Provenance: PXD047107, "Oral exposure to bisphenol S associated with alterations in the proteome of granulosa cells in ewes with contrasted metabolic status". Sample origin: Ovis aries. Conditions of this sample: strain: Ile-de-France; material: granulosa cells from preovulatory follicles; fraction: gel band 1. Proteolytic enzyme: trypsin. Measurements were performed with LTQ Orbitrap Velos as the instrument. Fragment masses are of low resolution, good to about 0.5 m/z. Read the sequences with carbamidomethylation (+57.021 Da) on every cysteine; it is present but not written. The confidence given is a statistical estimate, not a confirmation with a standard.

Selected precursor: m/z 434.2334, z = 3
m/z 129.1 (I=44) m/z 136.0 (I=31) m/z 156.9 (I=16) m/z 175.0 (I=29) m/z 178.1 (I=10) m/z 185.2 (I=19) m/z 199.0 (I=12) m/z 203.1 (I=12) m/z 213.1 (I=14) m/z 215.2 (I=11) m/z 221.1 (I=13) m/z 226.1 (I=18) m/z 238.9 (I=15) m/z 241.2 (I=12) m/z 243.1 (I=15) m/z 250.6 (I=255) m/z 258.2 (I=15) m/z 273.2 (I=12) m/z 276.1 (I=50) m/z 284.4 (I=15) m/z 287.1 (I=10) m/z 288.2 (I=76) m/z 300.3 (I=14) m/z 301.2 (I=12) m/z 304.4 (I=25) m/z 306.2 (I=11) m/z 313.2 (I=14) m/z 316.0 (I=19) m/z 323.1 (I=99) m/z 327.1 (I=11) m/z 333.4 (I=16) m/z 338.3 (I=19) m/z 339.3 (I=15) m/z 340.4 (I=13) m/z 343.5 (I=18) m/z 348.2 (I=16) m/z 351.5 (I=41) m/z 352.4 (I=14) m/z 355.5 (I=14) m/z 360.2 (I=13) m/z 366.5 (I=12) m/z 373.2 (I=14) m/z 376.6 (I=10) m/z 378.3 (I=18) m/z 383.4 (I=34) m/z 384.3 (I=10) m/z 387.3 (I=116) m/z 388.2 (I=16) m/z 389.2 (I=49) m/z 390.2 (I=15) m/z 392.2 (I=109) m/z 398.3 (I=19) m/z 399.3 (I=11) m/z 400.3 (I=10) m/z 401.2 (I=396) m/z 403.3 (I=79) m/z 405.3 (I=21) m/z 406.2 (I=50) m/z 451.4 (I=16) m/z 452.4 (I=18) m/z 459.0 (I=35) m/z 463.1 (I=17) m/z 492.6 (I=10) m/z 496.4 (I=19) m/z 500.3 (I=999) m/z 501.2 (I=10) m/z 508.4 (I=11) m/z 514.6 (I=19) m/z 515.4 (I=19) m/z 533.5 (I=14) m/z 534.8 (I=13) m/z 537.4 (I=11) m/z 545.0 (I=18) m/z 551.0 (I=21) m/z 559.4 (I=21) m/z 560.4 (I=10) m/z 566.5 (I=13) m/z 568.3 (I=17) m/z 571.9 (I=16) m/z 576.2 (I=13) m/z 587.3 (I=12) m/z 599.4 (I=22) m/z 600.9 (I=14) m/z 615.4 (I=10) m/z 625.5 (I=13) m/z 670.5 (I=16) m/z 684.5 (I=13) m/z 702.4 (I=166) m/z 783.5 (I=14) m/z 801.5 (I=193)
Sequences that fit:
1. TRLESDVPDLR - 99%
Mods: none | Elemental formula: C54H93N17O20 | Theoretical neutral mass: 1299.6783 Da | Mass error: +0.1 ppm | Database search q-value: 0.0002 | Precursor neutral mass: 1299.678 Da
Explained peaks:
ion	m/z
y1	175.0
b4++ or y4++	250.6
y2	288.2
b7-H2O++ or y7-H2O++	392.2
y7++ or b7++	401.2
y3	403.3
y4 or b4	500.3
y5	599.4
b6	702.4
y7 or b7	801.5